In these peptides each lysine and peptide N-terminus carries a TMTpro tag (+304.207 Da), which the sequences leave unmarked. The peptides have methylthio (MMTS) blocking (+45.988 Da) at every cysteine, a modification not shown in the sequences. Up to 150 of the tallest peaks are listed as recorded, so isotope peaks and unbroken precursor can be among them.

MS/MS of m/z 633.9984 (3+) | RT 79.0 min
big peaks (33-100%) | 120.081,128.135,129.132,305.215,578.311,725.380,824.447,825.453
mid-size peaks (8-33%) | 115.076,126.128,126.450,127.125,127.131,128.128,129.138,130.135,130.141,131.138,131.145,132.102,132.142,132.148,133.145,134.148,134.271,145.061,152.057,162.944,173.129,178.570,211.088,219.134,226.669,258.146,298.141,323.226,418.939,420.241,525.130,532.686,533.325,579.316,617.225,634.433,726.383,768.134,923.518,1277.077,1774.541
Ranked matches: {"SADFVVESIGSEVGSL": "very likely"}
Formula: C77[13C]7H135N17[15N]2O30
Theoretical neutral mass: 1898.9798 Da
Error: -3.4 ppm
Matched intensity: 69%
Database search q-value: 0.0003
Organism: Homo sapiens
Observed mass: 1898.973 Da
Stretches of unproven order: S1-D3, E7-G14, S15-L16
Annotated peaks:
imm F: 120.081
reporter: 126.128
reporter: 127.125
reporter: 127.131
reporter: 128.128
reporter: 128.135
reporter: 129.132
reporter: 129.138
reporter: 130.135
reporter: 130.141
reporter: 131.138
reporter: 131.145
reporter: 132.142
reporter: 132.148
reporter: 133.145
reporter: 134.148
int. GS: 145.061
y2: 219.134
y3-H2O: 258.146
tag ion: 305.215
b3: 578.311
b3 isotope: 579.316
b4: 725.380
b4 isotope: 726.383
b5: 824.447
b5 isotope: 825.453
b6: 923.518

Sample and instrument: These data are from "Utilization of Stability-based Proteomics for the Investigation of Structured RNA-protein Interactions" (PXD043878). Organism(s): Homo sapiens. Sample details: strain: LNCaP; material: nuclear lysate. Proteins were digested with trypsin. The instrument was Orbitrap Exploris 480, and the fragmentation method was HCD.